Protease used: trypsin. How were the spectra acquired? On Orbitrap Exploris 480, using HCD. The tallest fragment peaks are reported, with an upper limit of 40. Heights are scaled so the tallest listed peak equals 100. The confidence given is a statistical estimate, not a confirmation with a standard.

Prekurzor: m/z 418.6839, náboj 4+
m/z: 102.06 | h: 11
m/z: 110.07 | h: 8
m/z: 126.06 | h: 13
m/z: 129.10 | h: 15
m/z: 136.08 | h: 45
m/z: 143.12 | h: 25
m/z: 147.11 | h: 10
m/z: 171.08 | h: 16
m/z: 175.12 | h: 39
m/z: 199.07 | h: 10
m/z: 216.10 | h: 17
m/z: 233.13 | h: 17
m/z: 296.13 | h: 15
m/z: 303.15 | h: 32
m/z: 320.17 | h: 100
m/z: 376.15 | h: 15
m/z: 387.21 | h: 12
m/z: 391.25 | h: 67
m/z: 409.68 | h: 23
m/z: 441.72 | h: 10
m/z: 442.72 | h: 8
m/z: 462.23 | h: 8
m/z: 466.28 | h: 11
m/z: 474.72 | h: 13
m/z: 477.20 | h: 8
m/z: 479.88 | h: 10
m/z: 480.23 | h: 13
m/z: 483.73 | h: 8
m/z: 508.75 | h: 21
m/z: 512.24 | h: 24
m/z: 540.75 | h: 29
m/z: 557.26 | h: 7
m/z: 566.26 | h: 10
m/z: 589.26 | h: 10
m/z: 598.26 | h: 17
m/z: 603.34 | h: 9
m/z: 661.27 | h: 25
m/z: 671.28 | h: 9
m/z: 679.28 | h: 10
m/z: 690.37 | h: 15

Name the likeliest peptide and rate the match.
1) ESPYDGGEM[+15.9949]SHYRK [very strong, 99%]

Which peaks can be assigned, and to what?
102.06  a1
110.07  immonium H
129.10  y1-18
136.08  immonium Y
147.11  y1
199.07  b2-18
296.13  b3-18
376.15  int(PYD)
466.28  y3
474.72  y7-18(2+)
477.20  b4
483.73  y7(2+)
508.75  y9-64(2+)
512.24  y8(2+)
540.75  y9(2+)
566.26  y10-64(2+)
589.26  y10-18(2+)
598.26  y10(2+)
603.34  y4
671.28  y11-17(2+)
690.37  y5

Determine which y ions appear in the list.
y1, y3, y4, y5, y7, y8, y9 and y10.

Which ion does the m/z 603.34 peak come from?
The peak at m/z 603.34 is y4: the last 4 residues (HYRK), charge 1+.